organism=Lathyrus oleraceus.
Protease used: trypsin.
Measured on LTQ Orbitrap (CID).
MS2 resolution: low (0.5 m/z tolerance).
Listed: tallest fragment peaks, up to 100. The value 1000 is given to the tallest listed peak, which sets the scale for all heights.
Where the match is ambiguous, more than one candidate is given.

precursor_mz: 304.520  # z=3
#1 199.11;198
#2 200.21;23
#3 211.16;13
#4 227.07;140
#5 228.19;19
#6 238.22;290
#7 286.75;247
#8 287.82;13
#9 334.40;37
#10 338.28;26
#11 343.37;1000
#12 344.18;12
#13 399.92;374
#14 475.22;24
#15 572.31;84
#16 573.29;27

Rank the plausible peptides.
1. LLLPHYR: 99%

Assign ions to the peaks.
a2	199.11
b2	227.07
y3++	238.22
y4++	286.75
y5-H2O++	334.40
y2	338.28
y5++	343.37
y6++	399.92
y3	475.22
y4	572.31
y4 isotope	573.29

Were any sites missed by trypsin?
No.